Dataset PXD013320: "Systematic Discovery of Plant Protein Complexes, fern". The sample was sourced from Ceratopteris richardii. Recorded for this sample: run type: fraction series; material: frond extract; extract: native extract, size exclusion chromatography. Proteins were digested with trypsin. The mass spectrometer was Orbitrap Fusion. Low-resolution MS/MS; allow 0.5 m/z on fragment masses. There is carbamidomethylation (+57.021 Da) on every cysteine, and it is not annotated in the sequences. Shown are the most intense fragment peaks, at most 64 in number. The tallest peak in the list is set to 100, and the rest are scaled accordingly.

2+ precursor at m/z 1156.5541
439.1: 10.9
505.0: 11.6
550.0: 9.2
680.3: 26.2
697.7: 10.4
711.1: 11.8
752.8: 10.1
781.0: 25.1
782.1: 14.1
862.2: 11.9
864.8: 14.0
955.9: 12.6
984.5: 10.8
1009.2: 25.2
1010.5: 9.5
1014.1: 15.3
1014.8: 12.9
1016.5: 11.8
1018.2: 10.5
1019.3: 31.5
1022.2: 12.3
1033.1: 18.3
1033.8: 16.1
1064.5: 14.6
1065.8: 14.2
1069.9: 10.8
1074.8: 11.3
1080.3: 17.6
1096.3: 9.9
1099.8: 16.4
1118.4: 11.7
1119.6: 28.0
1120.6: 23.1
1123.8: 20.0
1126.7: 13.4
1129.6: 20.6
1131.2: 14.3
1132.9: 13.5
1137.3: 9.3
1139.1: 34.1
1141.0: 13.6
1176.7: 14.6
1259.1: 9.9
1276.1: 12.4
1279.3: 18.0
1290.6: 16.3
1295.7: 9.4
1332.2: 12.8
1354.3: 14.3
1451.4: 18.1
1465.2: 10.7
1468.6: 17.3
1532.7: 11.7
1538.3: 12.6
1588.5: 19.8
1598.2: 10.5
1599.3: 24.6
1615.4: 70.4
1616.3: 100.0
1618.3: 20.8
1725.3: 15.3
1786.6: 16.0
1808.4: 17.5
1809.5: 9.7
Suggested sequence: NVANQGLPTQNGVTHFEAGDSR, 90%
Molecular formula: C96H150N32O35 | Calculated monoisotopic mass: 2311.0941 Da | Mass error: -0.2 ppm | Cleavages seen: 7 of 21 | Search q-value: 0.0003 | Protein match: Photosystem I reaction center subunit V, chloroplastic (KP509_06G070700, A0A8T2UH90) | Order not fixed by the main ion series: N1-G6, P8-N11, T14-H15, F16-E17, A18-R22
Ions assigned: 505.0 -> y5+; 781.0 -> y7+; 1019.3 -> y9+; 1118.4 -> y10+; 1615.4 -> y15+; 864.8 -> y16++; 1137.3 -> b11+; 680.3 -> b7-NH3+; 782.1 -> y7+ isotope